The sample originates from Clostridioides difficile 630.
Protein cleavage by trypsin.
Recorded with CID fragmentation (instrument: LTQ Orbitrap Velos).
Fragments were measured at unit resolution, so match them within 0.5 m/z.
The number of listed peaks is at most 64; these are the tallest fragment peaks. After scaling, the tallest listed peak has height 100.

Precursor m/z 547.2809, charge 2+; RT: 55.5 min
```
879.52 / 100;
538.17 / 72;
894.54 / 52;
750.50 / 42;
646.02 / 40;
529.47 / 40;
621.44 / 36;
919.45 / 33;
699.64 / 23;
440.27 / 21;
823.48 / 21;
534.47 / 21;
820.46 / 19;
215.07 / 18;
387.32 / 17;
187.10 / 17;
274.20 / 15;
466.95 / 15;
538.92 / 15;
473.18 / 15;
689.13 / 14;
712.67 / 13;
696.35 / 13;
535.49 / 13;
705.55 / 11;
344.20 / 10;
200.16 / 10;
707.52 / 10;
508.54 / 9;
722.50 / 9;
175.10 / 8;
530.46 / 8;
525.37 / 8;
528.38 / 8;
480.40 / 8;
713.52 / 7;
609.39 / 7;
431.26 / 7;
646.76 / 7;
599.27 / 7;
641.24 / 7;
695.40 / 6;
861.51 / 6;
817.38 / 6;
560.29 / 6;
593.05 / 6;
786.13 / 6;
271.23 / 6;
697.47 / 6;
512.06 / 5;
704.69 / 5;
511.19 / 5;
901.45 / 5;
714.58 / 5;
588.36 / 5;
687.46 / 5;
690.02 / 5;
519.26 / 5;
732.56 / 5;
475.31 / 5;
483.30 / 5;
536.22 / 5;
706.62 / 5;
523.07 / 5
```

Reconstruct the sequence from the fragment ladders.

The neutral mass of the precursor (m/z 547.2809, 2+) is 1092.547 Da.

From the C-terminus, the y series, with water plus one proton (19.018) as its origin:
y1 175.10: +156.08 = R
y2 274.20: +99.10 = V
y3 387.32: +113.12 = L/I
y4 534.47: +147.15 = F
y5 621.44: +86.97 = S
y6 750.50: +129.06 = E
y7 879.52: +129.02 = E
Gap between the last y ion and the whole peptide (MH+): 214.03 = maybe D + V, or L/I + T; order not shown

b series (read from the N-terminus; start 1.007, a proton):
b2 215.07: +214.06 = maybe D + V, or L/I + T; order not shown
b3 344.20: +129.13 = E
b4 473.18: +128.98 = E
b5 560.29: +87.11 = S
b7 820.46: +260.17 = maybe E + M, or F + L/I, or L/I + M(+15.99), or P + Y; order not shown
b8 919.45: +98.99 = V
From the final b ion to the whole peptide (MH+ minus water): 156.09 = R

That gives (214.06 Da)EESFLVR; these steps do not settle the rest. L stands for leucine or isoleucine, which have the same mass.

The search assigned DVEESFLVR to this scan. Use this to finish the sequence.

The gap of 214.06 is DV, calculated 214.095.
Peptide mass: 1092.545 Da (calculated).

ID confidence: 99%
Fragment assignments: 175.10: y1, 274.20: y2, 387.32: y3, 534.47: y4, 621.44: y5, 750.50: y6, 879.52: y7, 440.27: y7++, 215.07: b2, 344.20: b3, 473.18: b4, 560.29: b5, 820.46: b7, 919.45: b8, 861.51: y7-H2O, 901.45: b8-H2O, 187.10: a2, 538.17: prec-H2O++